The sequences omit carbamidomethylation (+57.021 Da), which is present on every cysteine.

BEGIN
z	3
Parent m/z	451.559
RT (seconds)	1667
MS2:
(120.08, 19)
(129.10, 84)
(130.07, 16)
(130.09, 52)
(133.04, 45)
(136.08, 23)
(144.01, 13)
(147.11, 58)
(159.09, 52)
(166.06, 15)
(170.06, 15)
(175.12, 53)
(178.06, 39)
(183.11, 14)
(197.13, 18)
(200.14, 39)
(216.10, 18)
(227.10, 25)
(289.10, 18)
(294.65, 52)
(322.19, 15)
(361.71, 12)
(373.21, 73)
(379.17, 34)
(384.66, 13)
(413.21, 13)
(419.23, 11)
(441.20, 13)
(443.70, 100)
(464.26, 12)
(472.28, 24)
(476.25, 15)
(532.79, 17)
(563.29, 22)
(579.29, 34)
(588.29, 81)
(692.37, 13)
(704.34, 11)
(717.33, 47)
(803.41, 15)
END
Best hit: CQLNDHIVPEK [0.99]
Modified residues: only the fixed ones
Chemical formula: C57H93N17O19S
Explained intensity: 36%
Bonds covered: 8 of 10
Protein: Cystatin kininogen-type domain-containing protein (kng1, A0A8P4KQN8)
Observed mass: 1351.655 Da
Peak identities: 129.10 (y1-H2O), 130.07 (y2-NH3++), 130.09 (y1-NH3), 133.04 (a1), 147.11 (y1), 289.10 (b2), 361.71 (y6++), 373.21 (y3), 384.66 (b6++), 419.23 (y7++), 441.20 (b7++), 472.28 (y4), 476.25 (y8++), 532.79 (y9++)

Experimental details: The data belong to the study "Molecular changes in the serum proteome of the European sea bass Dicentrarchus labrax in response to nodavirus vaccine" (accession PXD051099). The sample derives from Dicentrarchus labrax. Recorded for this sample: material: blood serum. Cleavage enzyme: trypsin. Instrument used: Orbitrap Exploris 480.